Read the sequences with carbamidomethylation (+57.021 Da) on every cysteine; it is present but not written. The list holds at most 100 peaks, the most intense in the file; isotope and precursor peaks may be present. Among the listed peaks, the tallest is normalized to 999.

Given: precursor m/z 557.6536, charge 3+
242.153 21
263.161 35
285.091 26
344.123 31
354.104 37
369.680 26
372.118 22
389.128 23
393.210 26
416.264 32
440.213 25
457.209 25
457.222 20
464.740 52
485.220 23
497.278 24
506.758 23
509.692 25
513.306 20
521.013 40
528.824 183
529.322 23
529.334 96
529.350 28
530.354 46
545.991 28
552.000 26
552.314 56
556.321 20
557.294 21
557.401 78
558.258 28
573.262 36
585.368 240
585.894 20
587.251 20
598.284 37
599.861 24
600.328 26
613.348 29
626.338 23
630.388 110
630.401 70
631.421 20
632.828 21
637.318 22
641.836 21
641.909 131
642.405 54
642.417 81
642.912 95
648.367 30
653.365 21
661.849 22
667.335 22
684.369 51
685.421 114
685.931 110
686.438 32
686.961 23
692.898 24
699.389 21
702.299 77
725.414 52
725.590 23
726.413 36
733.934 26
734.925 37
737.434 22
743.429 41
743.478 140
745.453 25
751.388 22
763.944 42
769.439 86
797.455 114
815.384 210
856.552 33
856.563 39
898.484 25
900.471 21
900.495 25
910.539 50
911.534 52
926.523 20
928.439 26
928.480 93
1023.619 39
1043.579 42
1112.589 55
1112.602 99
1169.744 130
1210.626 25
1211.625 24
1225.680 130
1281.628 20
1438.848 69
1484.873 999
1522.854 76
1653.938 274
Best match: RASEEELLITLLQR
Confidence: high
PTMs: none | Monoisotopic mass: 1669.9363 Da | Error: +1.6 ppm | Explained intensity: 13% | Bonds covered: 7 of 13 | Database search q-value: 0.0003 | Source protein: Imidazolonepropionase (D1632_17400, A0A3M7L651) | Taxon: Chryseobacterium nematophagum | Neutral mass: 1669.939 Da
Peak assignments: 815.38 (b_7) | 743.48 (y_6) | 630.39 (y_5) | 928.48 (b_8) | 702.30 (b_6) | 464.74 (b_8++) | 856.56 (y_7) | 573.26 (b_5) | 416.26 (y_3) | 529.35 (y_4)

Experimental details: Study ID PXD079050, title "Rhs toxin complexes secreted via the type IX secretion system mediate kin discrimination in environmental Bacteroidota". Source organism: Chryseobacterium nematophagum. Sample details: material: culture supernatant (secreted proteins); time: overnight culture; extract: TCA precipitation. Proteolysis: trypsin. Recorded on timsTOF HT.